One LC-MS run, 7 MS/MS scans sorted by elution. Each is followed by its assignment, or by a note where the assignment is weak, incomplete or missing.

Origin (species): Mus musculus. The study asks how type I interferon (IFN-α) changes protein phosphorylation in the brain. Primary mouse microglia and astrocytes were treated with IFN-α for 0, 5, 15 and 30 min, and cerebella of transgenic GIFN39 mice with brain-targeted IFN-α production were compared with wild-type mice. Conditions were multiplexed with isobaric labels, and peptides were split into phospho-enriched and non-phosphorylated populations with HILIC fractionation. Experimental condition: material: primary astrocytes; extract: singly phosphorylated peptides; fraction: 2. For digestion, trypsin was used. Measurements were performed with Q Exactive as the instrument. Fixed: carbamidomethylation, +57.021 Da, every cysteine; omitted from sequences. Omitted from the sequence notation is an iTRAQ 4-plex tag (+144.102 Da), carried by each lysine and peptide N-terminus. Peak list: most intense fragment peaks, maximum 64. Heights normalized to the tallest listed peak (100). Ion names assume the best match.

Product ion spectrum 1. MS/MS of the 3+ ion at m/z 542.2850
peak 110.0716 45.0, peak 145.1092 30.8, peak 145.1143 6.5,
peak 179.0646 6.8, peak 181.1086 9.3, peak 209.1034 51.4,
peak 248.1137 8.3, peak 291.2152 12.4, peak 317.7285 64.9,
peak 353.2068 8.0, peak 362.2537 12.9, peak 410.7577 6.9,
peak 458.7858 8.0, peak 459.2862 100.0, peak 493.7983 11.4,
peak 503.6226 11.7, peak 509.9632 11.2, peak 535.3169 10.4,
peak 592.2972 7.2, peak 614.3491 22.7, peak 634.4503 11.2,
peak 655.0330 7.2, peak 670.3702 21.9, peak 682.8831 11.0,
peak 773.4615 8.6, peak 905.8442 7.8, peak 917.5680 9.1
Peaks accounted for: y1 +K (291.2152), y2 +A (362.2537), y3 +K (634.4503), y3(2+) (317.7285), y5(2+) +AD (410.7577), y6 +P (917.5680), y6(2+) (459.2862), b2 +HA (353.2068), y7-H3PO4(2+) (493.7983), immonium H (110.0716), intact tag (145.1092)
Best hit: HASTS[+79.9663]PADKAK, highly likely, 95%

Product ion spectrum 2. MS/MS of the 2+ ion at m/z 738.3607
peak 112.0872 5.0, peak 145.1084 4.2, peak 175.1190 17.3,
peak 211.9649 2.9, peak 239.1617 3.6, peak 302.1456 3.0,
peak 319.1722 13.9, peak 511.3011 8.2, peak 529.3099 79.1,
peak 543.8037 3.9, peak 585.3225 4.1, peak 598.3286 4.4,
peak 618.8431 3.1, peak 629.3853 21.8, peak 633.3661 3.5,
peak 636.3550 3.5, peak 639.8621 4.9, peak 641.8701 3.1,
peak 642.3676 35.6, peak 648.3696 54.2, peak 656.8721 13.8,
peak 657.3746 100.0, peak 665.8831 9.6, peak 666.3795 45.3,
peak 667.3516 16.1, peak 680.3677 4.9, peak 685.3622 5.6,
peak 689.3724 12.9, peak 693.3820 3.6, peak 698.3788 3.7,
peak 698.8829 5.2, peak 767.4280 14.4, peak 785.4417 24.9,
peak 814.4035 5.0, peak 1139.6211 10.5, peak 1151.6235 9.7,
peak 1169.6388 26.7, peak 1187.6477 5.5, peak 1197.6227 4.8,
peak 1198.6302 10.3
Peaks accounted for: y1 +R (175.1190), y3 +GS (319.1722), y5 +PL (529.3099), b3 +M[+15.9949]KE (693.3820), y3-NH3 (302.1456), y5-H2O (511.3011), y6-H3PO4 (598.3286), y7-H3PO4 (685.3622), y8-H3PO4 (814.4035), y9-H3PO4(2+) (543.8037), b3-CH4SO (629.3853), parent-H3PO4(2+) (689.3724), immonium R-NH3 (112.0872), intact tag (145.1084)
Best hit: M[+15.9949]KESS[+79.9663]PLGSR, almost certain, 98%

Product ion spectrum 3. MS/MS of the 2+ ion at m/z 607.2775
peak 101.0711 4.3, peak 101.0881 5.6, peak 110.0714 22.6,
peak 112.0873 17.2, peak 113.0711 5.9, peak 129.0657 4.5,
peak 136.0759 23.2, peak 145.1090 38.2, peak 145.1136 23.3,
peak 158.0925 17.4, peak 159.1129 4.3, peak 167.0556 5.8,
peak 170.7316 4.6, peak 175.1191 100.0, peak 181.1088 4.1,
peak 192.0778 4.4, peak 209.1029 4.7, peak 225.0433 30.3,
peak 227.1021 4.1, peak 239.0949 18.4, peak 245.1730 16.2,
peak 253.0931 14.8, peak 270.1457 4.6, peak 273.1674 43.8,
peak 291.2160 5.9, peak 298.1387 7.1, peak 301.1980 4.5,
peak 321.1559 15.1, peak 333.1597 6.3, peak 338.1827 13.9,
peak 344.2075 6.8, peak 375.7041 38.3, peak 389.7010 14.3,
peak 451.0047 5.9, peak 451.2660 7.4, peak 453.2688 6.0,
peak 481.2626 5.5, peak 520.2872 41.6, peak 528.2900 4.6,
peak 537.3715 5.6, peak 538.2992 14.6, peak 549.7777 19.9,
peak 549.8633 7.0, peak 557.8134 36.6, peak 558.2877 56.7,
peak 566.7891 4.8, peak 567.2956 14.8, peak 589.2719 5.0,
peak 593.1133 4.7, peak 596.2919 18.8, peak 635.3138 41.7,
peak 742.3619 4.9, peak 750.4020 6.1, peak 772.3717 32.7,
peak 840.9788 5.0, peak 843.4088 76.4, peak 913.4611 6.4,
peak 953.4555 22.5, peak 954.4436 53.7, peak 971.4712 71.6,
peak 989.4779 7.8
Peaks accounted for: y1 +R (175.1191), y2 +Y (338.1827), y3 +L (451.2660), b1 +Q (273.1674), b2 +A (344.2075), b3 +H (481.2626), b4 +D (596.2919), y1-NH3 (158.0925), y2-NH3 (321.1559), y4-H3PO4 (520.2872), y5-H3PO4 (635.3138), y6-H3PO4 (772.3717), y7-H3PO4 (843.4088), b5-H3PO4(2+) (333.1597), b6-H3PO4(2+) (389.7010), a1 (245.1730), a3 (453.2688), parent-H3PO4(2+) (558.2877), internal AH-CO (181.1088), internal AH (209.1029), internal HD (253.0931), immonium Q (101.0711), immonium H (110.0714), immonium R-NH3 (112.0873), immonium Y (136.0759), intact tag (145.1090)
Best hit: QAHDS[+79.9663]LYR, almost certain, 99%

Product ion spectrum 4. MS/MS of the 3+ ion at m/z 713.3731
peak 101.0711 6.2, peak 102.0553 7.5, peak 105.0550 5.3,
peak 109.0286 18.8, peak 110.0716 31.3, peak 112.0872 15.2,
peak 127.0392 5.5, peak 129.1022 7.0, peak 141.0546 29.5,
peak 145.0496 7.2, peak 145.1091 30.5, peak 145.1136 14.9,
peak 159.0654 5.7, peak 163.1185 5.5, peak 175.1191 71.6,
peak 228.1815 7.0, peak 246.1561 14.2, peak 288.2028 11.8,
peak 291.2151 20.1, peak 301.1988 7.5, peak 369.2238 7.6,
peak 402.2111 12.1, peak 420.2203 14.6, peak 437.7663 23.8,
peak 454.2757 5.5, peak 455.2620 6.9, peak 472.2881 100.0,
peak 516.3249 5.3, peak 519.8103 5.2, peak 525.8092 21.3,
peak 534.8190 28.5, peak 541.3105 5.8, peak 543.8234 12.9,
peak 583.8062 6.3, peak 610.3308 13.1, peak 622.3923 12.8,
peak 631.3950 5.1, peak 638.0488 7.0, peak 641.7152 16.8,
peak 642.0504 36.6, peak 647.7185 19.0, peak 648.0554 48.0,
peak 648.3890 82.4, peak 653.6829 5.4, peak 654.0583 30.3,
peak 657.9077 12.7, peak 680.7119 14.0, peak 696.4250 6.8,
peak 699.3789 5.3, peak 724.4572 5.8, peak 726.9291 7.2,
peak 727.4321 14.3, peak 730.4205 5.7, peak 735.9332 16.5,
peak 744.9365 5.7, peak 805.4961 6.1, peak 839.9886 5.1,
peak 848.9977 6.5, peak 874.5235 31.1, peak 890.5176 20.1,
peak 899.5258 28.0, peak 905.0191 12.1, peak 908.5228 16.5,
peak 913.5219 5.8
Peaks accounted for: y1 +R (175.1191), y2 +L (288.2028), y4 +PS (472.2881), y9(2+) (583.8062), b1 +T (246.1561), b3 +SS (420.2203), b5 +IK (805.4961), y4-H2O (454.2757), y4-NH3 (455.2620), y5-H3PO4 (541.3105), y7-H3PO4 (699.3789), y9-H3PO4(2+) (534.8190), b3-H2O (402.2111), b6-H3PO4 (874.5235), b6-H3PO4(2+) (437.7663), b8-H3PO4(2+) (622.3923), b9-H3PO4(2+) (657.9077), parent-H3PO4(3+) (680.7119), immonium R-NH3 (112.0872), intact tag (145.1091)
Best hit: TSSIKS[+79.9663]PKASS[+79.9663]PSLR, almost certain, 98%

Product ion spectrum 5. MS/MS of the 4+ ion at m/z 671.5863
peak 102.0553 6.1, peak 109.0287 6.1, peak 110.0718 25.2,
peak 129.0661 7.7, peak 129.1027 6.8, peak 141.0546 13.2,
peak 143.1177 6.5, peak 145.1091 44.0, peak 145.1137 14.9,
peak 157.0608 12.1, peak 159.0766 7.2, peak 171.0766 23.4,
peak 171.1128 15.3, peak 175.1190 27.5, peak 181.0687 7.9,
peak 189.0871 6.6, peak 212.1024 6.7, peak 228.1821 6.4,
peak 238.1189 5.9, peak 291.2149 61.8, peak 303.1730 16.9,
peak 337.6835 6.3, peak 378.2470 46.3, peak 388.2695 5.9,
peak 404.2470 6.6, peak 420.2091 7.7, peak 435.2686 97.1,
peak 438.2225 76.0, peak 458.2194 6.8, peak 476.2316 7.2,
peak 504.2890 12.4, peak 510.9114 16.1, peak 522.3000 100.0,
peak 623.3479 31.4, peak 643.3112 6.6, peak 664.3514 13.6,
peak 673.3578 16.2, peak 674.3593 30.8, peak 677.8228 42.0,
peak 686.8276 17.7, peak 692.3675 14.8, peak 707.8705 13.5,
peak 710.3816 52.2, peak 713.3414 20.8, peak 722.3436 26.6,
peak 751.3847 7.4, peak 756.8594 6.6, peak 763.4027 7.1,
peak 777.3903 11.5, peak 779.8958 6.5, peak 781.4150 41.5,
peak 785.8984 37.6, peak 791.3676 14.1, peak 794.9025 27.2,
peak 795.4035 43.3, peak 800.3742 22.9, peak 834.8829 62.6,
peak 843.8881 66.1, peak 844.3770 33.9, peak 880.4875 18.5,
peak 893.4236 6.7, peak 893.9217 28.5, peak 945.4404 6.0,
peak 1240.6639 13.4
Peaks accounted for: y1 +K (291.2149), y2 +S (378.2470), y3 +G (435.2686), y4 +S (522.3000), y5 +T (623.3479), y6 +S (710.3816), y7 +A (781.4150), y8 +V (880.4875), b7 (945.4404), b11(2+) (643.3112), b12(2+) +S (686.8276), b12(3+) (458.2194), b13(2+) +A (722.3436), b14(3+) +S (510.9114), y4-H2O (504.2890), y5-H2O(2+) (303.1730), y6-H2O (692.3675), y7-H2O (763.4027), b3-H3PO4 (438.2225), b12-H2O(2+) (677.8228), b13-H3PO4(2+) (673.3578), b13-H2O(2+) (713.3414), b14-H2O(2+) (756.8594), b15-H2O(2+) (800.3742), b16-H2O(2+) (843.8881), b16-NH3(2+) (844.3770), b17-H2O(2+) (893.4236), b17-NH3(2+) (893.9217), internal VA-CO (143.1177), internal SA (159.0766), internal ST-H2O (171.0766), internal VA (171.1128), internal ST (189.0871), immonium H (110.0718), intact tag (145.1091)
Best hit: HSS[+79.9663]PVGRPSVGSASSSVVASTSGSK, more likely than not, 70% / HS[+79.9663]SPVGRPSVGSASSSVVASTSGSK, less likely, 25%
The fragments leave the site open.

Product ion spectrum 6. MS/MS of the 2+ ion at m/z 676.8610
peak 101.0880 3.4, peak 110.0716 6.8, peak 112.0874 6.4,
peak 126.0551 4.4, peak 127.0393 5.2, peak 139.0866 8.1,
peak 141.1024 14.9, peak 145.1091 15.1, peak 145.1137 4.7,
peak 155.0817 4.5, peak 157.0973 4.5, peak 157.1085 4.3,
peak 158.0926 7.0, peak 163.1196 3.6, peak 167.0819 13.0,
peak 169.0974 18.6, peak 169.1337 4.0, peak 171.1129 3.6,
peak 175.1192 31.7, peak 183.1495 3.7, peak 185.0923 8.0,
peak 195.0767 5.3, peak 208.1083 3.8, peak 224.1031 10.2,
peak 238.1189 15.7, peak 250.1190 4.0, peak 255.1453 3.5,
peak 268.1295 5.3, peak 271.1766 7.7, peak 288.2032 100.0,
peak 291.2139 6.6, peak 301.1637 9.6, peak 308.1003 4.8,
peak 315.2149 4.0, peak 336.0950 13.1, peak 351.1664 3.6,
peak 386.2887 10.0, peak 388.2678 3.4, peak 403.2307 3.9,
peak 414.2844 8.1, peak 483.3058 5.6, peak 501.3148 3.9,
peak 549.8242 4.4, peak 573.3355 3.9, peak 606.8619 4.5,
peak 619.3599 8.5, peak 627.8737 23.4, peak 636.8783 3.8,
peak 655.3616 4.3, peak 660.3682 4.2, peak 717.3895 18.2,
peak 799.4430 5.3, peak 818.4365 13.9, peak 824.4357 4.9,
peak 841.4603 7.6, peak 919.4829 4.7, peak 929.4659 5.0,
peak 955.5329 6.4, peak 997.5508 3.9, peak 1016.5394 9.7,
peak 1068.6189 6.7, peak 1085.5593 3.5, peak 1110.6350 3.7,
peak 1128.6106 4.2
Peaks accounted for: y1 +R (175.1192), b2 +LG (315.2149), b3 +V (414.2844), b4 +S (501.3148), y1-H2O (157.1085), y1-NH3 (158.0926), y6-H3PO4 (655.3616), y8-H3PO4 (841.4603), y10-H3PO4 (997.5508), b4-H2O (483.3058), a3 (386.2887), parent-H3PO4(2+) (627.8737), immonium R-NH3 (112.0874), intact tag (145.1091)
Best hit: LGVSVS[+79.9663]PSRAR, about even, 60% / LGVSVSPS[+79.9663]RAR, about even, 40%
The fragments leave the site open.

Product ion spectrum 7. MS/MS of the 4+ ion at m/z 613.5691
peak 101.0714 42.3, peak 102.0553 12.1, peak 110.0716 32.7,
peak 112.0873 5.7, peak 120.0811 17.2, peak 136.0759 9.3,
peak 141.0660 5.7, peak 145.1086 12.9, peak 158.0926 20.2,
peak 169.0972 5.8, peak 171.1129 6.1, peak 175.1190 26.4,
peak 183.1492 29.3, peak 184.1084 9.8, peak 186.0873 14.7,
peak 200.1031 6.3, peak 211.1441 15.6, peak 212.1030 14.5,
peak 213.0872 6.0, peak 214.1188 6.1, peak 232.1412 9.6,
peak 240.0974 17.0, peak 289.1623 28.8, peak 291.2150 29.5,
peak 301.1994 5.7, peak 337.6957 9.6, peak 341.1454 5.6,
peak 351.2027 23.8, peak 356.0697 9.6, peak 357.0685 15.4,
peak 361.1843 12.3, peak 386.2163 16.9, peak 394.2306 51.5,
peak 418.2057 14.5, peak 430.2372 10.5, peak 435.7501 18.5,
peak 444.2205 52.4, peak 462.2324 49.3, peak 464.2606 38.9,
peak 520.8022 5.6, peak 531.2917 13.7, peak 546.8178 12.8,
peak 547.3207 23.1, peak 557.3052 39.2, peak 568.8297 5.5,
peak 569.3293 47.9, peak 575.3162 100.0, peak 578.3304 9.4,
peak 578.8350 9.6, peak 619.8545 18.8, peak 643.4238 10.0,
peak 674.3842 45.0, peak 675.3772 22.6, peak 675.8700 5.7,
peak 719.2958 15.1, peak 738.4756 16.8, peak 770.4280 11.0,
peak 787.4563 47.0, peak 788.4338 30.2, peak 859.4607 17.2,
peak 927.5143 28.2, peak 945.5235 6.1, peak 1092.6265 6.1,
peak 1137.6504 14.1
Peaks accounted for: y1 +R (175.1190), y2 +N (289.1623), y3 +E (418.2057), y5 +PK (787.4563), y5(2+) (394.2306), b1 +S (232.1412), b2 +E (361.1843), b3 +T (462.2324), b4 +L (575.3162), b5 +V (674.3842), b6 +N (788.4338), b7 +A (859.4607), y1-NH3 (158.0926), y6-H3PO4(2+) (435.7501), y7-H3PO4 (927.5143), y7-H3PO4(2+) (464.2606), y8-H3PO4(2+) (520.8022), y9-H3PO4 (1137.6504), y9-H3PO4(2+) (569.3293), y10-H3PO4(2+) (619.8545), b3-H2O (444.2205), b4-H2O (557.3052), a4 (547.3207), internal LG (171.1129), internal PL-CO (183.1492), internal NA (186.0873), internal AQ (200.1031), internal PL (211.1441), internal VN (214.1188), immonium Q (101.0714), immonium E (102.0553), immonium R-NH3 (112.0873), intact tag (145.1086)
Best hit: SETLVNAQQTPLGT[+79.9663]PKENR, almost certain, 99%